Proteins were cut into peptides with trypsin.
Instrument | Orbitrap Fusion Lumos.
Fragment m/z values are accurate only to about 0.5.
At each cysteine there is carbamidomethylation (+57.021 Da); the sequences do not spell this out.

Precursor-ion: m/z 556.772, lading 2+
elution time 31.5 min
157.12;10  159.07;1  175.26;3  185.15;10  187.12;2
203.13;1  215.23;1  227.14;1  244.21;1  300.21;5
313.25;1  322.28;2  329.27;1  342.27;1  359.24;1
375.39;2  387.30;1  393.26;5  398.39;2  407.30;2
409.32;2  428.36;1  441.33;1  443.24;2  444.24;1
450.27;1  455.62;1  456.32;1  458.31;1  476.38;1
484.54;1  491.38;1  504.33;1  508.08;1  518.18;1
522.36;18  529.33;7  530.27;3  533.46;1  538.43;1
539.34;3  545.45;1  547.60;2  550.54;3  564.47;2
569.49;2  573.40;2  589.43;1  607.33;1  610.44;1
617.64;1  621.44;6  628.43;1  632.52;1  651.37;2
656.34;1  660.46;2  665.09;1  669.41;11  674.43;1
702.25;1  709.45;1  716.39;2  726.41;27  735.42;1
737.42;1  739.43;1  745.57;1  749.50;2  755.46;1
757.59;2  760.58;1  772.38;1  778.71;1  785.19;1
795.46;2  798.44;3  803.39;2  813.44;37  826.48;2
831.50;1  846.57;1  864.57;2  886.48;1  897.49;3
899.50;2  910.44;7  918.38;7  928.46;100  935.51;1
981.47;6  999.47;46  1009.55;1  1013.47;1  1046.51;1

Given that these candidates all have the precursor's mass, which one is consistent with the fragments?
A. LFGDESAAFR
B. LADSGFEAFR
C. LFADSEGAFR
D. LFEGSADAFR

B (LADSGFEAFR).

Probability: 99%
Fragment matches:
- y(1)-18 or a(2), 157.12
- y(1), 175.26
- b(2), 185.15
- b(3), 300.21
- y(2), 322.28
- y(3), 393.26
- y(4), 522.36
- b(6)-18, 573.40
- y(5), 669.41
- y(6), 726.41
- y(7), 813.44
- y(8), 928.46
- y(9)-18, 981.47
- y(9), 999.47